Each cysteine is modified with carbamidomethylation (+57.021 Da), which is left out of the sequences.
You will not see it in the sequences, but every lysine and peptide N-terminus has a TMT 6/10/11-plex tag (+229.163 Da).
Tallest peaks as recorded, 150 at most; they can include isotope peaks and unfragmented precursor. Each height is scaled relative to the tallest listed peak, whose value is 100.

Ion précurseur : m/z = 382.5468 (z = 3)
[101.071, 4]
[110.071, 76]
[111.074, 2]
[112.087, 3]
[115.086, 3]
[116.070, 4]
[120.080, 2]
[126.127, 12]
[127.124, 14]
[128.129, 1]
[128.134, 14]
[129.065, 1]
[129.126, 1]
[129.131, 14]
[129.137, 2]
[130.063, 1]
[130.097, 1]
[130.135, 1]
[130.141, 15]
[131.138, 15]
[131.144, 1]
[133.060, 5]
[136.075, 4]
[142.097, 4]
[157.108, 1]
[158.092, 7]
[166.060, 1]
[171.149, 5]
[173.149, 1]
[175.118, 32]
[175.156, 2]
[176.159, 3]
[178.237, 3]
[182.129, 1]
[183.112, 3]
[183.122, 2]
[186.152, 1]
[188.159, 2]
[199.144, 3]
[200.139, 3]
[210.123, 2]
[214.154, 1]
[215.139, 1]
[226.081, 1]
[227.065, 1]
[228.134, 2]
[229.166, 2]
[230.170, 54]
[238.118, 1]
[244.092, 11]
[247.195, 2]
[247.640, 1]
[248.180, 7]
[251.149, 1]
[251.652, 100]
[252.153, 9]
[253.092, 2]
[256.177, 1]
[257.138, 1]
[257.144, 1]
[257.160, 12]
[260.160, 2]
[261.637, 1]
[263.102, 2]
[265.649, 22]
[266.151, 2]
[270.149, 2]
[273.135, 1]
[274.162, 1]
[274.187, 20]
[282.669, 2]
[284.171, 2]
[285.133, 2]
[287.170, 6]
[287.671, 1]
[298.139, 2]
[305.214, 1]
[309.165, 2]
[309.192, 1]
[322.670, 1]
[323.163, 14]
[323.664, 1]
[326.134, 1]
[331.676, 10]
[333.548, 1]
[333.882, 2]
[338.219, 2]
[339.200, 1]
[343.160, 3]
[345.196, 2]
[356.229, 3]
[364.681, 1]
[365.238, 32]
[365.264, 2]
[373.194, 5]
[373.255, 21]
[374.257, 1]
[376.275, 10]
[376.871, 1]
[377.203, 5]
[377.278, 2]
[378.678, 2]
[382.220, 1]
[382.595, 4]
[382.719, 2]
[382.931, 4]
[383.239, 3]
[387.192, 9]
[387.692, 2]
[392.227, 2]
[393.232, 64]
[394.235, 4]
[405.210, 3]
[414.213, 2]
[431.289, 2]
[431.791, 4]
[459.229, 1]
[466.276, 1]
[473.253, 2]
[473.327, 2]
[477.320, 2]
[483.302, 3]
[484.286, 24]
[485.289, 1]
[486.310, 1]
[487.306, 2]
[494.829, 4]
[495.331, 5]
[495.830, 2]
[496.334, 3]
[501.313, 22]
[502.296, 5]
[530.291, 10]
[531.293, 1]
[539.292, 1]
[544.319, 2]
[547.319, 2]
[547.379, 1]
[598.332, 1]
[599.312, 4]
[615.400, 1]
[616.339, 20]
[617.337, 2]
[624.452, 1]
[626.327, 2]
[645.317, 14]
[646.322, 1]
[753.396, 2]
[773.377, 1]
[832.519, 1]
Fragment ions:
y1+ 175.118
y2+ 274.187
y3+ 373.255
y4+ 501.313
y5+ 616.339
y6+ 753.396
y6++ 377.203
b1+ 393.232
b2+ 530.291
b2++ 265.649
b3+ 645.317
b3++ 323.163
b4+ 773.377
b4++ 387.192
y1-H2O+ 157.108
y1-NH3+ 158.092
y2-H2O+ 256.177
y2-NH3+ 257.160
y3-NH3+ 356.229
y4-H2O+ 483.302
y4-NH3+ 484.286
y5-H2O+ 598.332
y5-NH3+ 599.312
b4-NH3++ 378.678
a1+ 365.238
a2+ 502.296
parent-NH3+++ 376.871
internal-VV-CO 171.149
internal-VV 199.144
internal-QV-CO 200.139
internal-QV 228.134
internal-DQ 244.092
internal-HD 253.092
internal-DQV 343.160
immonium Q 101.071
immonium H 110.071
immonium R-NH3 112.087
immonium Y 136.075
intact tag 230.170
reporter 126.127
reporter 127.124
reporter 128.129
reporter 128.134
reporter 129.126
reporter 129.131
reporter 129.137
reporter 130.135
reporter 130.141
reporter 131.138
reporter 131.144
immonium H isotope 111.074
b2++ isotope 266.151
b3++ isotope 323.664
y3+ isotope 374.257
b4++ isotope 387.692
b1+ isotope 394.235
y4-NH3+ isotope 485.289
b2+ isotope 531.293
y5+ isotope 617.337
b3+ isotope 646.322
Suggested sequence: YHDQVVR, secure, 99%
Formula: C48[13C]4H81N14[15N]O14 | Share of listed intensity explained: 68% | From protein: Leukotriene A(4) hydrolase (LTA4H, A0ABI7XWI5) | Protein positions: 589-595 | Species: Felis catus

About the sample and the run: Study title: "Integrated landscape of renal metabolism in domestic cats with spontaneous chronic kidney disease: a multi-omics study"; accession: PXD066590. The sample was prepared from Felis catus. Experimental condition: material: kidney cortex. Proteins were cut into peptides with trypsin. The measurements were made on Orbitrap Fusion Lumos.